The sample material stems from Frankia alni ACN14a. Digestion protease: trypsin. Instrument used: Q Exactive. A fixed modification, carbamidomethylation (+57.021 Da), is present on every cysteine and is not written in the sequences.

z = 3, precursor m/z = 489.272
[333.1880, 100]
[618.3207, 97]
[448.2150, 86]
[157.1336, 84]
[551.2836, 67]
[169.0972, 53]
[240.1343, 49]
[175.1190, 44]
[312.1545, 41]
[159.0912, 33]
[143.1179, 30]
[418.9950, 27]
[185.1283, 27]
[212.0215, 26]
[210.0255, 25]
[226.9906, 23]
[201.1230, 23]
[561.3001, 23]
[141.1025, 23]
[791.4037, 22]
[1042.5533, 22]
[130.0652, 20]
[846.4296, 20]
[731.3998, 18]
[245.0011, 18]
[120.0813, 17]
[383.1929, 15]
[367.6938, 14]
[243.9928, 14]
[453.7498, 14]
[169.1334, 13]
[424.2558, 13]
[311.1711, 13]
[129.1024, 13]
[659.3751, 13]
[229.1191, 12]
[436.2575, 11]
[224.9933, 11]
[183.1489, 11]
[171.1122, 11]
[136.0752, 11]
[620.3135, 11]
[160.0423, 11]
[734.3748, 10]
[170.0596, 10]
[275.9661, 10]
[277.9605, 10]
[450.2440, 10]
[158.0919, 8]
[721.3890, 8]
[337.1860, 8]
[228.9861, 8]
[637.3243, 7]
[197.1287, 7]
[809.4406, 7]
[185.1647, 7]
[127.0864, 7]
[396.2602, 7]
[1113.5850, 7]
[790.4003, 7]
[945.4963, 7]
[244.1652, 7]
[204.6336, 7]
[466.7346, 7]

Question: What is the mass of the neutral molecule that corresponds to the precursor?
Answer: It comes to 1464.794 Da, via (m/z − 1.00728) × 3.

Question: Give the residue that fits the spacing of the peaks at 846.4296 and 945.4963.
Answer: They sit 99.0667 apart, and that matches valine (V) (residue mass 99.0684).

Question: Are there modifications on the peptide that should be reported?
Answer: None.

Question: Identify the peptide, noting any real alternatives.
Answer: {"ALPAAPVDLGIDGTR": "near certain, 99%"}

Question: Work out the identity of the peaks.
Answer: 157.13 = a2; 158.09 = y1-NH3; 175.12 = y1; 185.13 = b2; 240.13 = int(PAA); 312.15 = int(PVD); 333.19 = y3; 337.19 = int(PAAP); 383.19 = int(APVD); 396.26 = a5; 424.26 = b5; 436.26 = int(PAAPV); 448.22 = y4; 551.28 = int(PAAPVD); 561.30 = y5; 618.32 = y6; 731.40 = y7; 846.43 = y8; 945.50 = y9; 1042.55 = y10; 1113.59 = y11